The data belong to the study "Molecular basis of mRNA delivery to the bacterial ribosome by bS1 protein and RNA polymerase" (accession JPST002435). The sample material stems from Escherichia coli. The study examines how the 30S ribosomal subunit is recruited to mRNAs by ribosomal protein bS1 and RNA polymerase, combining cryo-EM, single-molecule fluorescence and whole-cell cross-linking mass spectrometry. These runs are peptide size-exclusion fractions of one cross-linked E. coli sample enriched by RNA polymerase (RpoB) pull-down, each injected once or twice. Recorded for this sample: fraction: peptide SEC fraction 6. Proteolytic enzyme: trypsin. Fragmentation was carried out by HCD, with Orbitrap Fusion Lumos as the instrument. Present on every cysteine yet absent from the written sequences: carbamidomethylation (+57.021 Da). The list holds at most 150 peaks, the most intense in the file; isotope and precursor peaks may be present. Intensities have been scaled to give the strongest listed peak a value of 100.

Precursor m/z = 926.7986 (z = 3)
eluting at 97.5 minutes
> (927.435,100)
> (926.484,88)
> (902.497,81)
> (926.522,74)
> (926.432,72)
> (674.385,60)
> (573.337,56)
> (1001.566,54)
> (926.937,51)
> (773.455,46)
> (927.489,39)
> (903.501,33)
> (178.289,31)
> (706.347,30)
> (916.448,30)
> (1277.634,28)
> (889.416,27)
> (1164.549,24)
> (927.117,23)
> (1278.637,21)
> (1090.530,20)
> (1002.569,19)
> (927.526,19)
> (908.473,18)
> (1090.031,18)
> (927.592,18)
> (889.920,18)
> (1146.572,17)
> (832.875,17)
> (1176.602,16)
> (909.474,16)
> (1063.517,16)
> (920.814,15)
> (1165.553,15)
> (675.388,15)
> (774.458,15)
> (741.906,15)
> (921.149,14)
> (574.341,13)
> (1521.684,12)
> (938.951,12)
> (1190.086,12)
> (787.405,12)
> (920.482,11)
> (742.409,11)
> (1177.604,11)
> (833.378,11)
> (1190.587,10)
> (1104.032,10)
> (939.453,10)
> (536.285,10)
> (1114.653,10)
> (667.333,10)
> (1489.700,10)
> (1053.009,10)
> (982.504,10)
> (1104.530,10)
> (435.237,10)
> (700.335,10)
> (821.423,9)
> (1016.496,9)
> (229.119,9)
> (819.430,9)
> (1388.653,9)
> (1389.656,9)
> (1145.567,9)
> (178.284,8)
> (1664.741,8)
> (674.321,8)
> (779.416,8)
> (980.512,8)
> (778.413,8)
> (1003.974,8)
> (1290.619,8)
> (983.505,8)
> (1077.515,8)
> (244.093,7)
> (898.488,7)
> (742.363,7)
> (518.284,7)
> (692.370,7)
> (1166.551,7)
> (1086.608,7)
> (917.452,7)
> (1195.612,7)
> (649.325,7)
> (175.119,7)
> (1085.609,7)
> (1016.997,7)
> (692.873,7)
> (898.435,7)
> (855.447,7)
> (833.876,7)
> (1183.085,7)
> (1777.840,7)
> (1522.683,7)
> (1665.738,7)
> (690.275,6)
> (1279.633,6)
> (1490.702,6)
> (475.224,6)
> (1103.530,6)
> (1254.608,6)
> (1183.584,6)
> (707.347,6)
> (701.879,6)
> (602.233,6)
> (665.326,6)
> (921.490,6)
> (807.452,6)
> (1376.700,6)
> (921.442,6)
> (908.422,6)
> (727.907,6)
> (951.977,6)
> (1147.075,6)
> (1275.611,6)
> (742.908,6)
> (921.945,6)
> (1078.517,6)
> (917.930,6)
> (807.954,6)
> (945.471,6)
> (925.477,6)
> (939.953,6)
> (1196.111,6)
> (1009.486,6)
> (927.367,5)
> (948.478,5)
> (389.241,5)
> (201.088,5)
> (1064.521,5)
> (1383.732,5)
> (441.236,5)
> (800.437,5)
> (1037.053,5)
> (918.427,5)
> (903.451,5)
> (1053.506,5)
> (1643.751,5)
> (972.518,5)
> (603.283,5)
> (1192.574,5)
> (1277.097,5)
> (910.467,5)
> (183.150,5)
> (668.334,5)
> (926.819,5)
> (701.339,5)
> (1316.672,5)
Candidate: MTLEQALEFIDDDE[Methyl]LVEVTPTSIR
Confidence: 60%
Alternatives: MTLEQALEFIDDD[Methyl]ELVEVTPTSIR (confidence 10%); MTLEQALEFID[Methyl]DDELVEVTPTSIR (confidence 10%); MTLEQALEFIDD[Methyl]DELVEVTPTSIR (confidence 10%)
Too few site-determining ions to place the modification firmly.
From protein: Large ribosomal subunit assembly factor BipA (bipA, P0A3B3)
Protein's organism: Escherichia coli
Observed mass: 2777.374 Da
Peaks accounted for, assuming the first:
y1	175.12
b4	475.22
y5	573.34
y5 M+1	574.34
b5	603.28
b6	674.32
y6	674.39
y6 M+1	675.39
y7	773.46
y7 M+1	774.46
b7	787.41
b8-H2O	898.44
y8	902.50
y8 M+1	903.50
b8	916.45
b8 M+1	917.45
y9	1001.57
y9 M+1	1002.57
b9	1063.52
b9 M+1	1064.52
y10	1114.65
b10	1176.60
b10 M+1	1177.60
b12-H2O	1388.65
b12-H2O M+1	1389.66
b13	1521.68
b13 M+1	1522.68
b14	1664.74
b14 M+1	1665.74
b15	1777.84